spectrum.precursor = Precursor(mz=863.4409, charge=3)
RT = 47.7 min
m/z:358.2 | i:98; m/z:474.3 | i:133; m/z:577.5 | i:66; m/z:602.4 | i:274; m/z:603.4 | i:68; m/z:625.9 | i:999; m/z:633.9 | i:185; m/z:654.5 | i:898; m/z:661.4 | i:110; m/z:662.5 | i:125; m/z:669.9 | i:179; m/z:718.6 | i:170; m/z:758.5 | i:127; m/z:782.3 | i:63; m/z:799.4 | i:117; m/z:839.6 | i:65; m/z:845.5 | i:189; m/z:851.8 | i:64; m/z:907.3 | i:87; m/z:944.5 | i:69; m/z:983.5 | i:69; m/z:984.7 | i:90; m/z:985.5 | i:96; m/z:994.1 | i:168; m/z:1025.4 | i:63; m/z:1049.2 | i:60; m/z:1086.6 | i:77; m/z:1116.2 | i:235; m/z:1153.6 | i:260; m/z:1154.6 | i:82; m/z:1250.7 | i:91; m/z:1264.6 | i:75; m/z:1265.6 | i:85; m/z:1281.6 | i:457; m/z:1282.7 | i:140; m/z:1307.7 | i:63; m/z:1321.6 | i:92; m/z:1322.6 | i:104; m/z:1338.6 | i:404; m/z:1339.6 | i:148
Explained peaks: b2+ = 358.2 | y11++ = 625.9 | y12++ = 654.5 | b13++ = 669.9 | y13++ or b14++ = 718.6 | y15++ = 782.3 | y16++ = 839.6 | b9+ = 1025.4 | y22++ = 1116.2 | y10+ = 1153.6 | y10+ isotope = 1154.6 | y11+ = 1250.7 | b12-NH3+ = 1264.6 | b12+ = 1281.6 | b12+ isotope = 1282.7 | y12+ = 1307.7 | b13-NH3+ = 1321.6 | b13+ = 1338.6 | b13+ isotope = 1339.6
Proposed sequence: (tmt)-GAP(ox)GPDGNNGAQGPPGPQGVQGGK(tmt) - speculative, 35%
Measured neutral mass: 2587.301 Da

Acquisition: The analysed material came from Mus musculus. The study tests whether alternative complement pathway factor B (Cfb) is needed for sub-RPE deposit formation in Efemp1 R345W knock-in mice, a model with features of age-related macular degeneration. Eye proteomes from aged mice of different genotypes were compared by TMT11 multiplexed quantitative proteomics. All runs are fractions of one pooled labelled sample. Proteolysis: trypsin. Tandem mass spectra were obtained on Orbitrap Fusion Lumos by means of CID fragmentation. Expect fragment mass errors of up to 0.5 m/z.